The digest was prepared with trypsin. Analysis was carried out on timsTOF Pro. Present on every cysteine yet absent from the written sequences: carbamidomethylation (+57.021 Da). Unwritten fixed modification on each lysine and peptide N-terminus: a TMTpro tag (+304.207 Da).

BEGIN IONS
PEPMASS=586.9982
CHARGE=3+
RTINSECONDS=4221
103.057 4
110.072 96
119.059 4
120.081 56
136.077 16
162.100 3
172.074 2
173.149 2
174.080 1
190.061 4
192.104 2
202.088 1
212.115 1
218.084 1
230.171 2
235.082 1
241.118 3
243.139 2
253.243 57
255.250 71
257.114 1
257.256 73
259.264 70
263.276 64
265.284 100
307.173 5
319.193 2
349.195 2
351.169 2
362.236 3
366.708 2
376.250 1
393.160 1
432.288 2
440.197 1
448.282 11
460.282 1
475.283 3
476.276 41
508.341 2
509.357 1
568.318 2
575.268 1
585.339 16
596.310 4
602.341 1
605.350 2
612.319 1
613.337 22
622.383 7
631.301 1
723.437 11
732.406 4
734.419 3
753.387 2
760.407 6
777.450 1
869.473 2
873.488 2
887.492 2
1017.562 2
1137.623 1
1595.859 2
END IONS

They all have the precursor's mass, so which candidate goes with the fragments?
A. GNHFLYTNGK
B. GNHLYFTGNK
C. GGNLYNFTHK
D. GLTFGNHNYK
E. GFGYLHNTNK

The answer is GNHFLYTNGK, option A. For the b and y ions, the match counts are 9 for A, 7 for B, 1 for C, 2 for D and 1 for E.

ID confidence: firm, 99%
Ions assigned: 110.072 imm. H | 120.081 imm. F | 136.077 imm. Y | 307.173 b3++ | 362.236 b1 | 448.282 a2 | 476.276 b2 | 508.341 y2 | 585.339 a3 | 596.310 b3-NH3 | 605.350 y3-NH3 | 613.337 b3 | 622.383 y3 | 723.437 y4 | 732.406 a4 | 760.407 b4 | 869.473 y5-NH3 | 873.488 b5